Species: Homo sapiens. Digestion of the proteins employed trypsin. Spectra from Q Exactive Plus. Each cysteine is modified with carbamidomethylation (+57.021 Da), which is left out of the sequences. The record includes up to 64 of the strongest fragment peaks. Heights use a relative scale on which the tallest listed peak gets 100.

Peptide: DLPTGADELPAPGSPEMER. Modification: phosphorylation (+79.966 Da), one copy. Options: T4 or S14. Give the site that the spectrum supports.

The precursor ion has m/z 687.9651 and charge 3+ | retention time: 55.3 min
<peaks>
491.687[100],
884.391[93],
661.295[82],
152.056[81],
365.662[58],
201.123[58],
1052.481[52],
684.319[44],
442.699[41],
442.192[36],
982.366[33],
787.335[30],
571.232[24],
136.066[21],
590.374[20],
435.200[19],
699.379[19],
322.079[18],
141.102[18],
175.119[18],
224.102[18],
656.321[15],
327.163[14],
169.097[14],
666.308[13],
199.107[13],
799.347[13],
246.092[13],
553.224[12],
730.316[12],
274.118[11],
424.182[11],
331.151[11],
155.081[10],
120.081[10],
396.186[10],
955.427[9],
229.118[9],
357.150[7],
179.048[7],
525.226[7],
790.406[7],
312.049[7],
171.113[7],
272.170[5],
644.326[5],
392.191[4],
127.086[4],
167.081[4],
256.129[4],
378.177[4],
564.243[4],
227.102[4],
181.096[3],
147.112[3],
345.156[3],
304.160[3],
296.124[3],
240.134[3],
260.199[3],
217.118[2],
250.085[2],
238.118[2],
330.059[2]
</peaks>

Site = S14; peptide = DLPTGADELPAPGS[Phospho]PEMER. Agreement with y8^2 at 491.687, b8 at 799.347 and y8 at 982.366 is found for S14 but not for T4.

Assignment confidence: 98%
Matched peaks: y1 at 175.119, y2 at 304.160, y3 at 435.200, y4 at 564.243, y5 at 661.295, y5^2 at 331.151, y8 at 982.366, y8^2 at 491.687, b2 at 229.118, b8 at 799.347, y6-H3PO4 at 730.316, y6-H3PO4^2 at 365.662, y7-H3PO4 at 787.335, y8-H3PO4 at 884.391, y8-H3PO4^2 at 442.699, y9-H3PO4 at 955.427, y10-H3PO4 at 1052.481, a2 at 201.123, int. PG-CO at 127.086, int. PA-CO at 141.102, int. PG at 155.081, int. PA at 169.097, int. PT-CO at 171.113, int. PT-H2O at 181.096, int. PT at 199.107, int. PE at 227.102, int. PTG-H2O at 238.118, int. PTG at 256.129, int. PGS[Phospho] at 322.079, int. PTGA at 327.163, int. PTGAD at 442.192, int. PTGADE at 571.232